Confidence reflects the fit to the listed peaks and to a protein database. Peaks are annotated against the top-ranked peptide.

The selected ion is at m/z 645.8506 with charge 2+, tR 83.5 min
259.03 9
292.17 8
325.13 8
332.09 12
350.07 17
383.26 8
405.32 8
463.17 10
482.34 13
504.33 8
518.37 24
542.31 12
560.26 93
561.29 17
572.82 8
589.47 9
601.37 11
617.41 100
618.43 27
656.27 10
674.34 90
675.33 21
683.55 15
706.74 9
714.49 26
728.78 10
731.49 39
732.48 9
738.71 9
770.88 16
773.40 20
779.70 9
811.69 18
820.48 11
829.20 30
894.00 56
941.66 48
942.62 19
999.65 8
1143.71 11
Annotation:
ion	m/z
b(2)	292.17
y(3)-18	332.09
y(3)	350.07
b(3)	405.32
y(4)	463.17
b(4)	518.37
y(5)-18	542.31
y(5)	560.26
y(5) iso1	561.29
b(10)^2+	572.82
a(5)	589.47
b(5)	617.41
b(5) iso1	618.43
y(6)-18	656.27
y(6)	674.34
y(6) iso1	675.33
b(6)-17	714.49
b(6)	731.49
b(6) iso1	732.48
y(7)	773.40
b(8)	941.66
b(8) iso1	942.62
y(9)	999.65
b(10)	1143.71
Sequences that fit:
#1 YKIIVNPIN(deam)SE (confidence 95%)
Modified residues: deamidation on N9; Chemical formula: C59H95N13O19; Monoisotopic mass: 1289.6867 Da; Error: -0.1 ppm; Cleavages seen: 8 of 10; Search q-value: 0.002; Neutral mass: 1289.687 Da

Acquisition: The sample under study is from Schizosaccharomyces pombe OY26. Experimental condition: strain: oy26; material: whole cell lysate; extract: in-gel digest with GluC. The peptides come from proteins digested with Glu-C. Mass spectrometer LTQ Orbitrap Elite, fragmentation CID. Low-resolution MS/MS; allow 0.5 m/z on fragment masses.